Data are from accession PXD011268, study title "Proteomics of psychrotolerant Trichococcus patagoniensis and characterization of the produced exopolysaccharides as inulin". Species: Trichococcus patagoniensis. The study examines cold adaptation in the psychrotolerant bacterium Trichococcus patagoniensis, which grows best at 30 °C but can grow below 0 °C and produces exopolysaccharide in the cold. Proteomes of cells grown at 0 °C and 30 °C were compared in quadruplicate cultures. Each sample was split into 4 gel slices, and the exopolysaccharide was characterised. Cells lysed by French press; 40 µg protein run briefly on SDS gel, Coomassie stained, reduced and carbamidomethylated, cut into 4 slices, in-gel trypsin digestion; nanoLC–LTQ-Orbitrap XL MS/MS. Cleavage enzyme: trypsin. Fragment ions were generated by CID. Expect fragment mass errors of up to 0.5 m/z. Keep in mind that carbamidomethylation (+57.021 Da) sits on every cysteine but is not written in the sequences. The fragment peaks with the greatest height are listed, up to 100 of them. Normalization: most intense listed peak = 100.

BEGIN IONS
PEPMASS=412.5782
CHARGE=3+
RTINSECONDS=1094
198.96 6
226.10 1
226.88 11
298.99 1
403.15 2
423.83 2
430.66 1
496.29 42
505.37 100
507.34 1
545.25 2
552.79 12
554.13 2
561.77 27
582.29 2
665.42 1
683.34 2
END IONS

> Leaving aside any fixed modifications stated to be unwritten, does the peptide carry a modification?
No, there is none to report.

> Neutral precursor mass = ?
First m/z − 1.00728, then × 3: 1234.713 Da.

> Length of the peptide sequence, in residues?
10 residues long.

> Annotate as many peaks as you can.
b2+ = 226.88 | y8-H2O++ = 496.29 | y8++ = 505.37 | y9-H2O++ = 552.79 | y9++ = 561.77 | y5+ = 582.29 | y6+ = 683.34

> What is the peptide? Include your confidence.
ILYYTGKIHK, 99%

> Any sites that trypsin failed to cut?
Missed after K7; count 1.

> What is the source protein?
Elongation factor G (fusA, A0A2T5IP98), residues 31 to 40.

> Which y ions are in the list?
y5, y6, y8 and y9.

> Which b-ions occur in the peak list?
b2.